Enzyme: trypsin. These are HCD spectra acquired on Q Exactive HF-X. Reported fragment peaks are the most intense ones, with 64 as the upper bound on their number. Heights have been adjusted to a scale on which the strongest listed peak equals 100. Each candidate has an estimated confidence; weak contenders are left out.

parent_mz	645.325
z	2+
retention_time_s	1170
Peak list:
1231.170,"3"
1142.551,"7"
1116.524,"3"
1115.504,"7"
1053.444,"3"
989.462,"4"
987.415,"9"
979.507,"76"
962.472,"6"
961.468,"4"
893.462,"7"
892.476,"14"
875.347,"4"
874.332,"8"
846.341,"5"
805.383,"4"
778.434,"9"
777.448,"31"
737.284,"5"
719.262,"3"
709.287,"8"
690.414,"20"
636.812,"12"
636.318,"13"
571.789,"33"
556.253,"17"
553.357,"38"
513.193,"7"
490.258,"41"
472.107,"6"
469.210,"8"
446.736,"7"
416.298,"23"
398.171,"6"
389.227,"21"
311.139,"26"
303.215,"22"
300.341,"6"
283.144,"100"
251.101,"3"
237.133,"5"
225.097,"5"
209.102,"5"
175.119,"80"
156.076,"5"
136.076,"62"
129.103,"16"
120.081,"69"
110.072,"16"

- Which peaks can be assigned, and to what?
  y1 +R: 175.119
y2 +K: 303.215
y3 +L: 416.298
y4 +H: 553.357
y5 +H: 690.414
y6 +S: 777.448
y6(2+): 389.227
y7 +D: 892.476
y7(2+): 446.736
y8 +S: 979.507
y8(2+): 490.258
y9(2+) +Y: 571.789
b2 +FY: 311.139
b3 +S: 398.171
b4 +D: 513.193
b6 +SH: 737.284
y8-NH3: 962.472
a2: 283.144
precursor-H2O(2+): 636.318
precursor-NH3(2+): 636.812
int SH: 225.097
int YS: 251.101
imm(H): 110.072
imm(F): 120.081
imm(Y): 136.076

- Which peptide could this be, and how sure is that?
  FYSDSHHLKR
Confidence: confident
Runners-up: none found

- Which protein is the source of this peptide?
  PHD finger protein 3 (Phf3, B2RQG2), residues 1907 to 1916.

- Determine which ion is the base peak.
  Peak m/z 283.144 -> a2: the first 2 residues (FY), charge 1+, minus CO.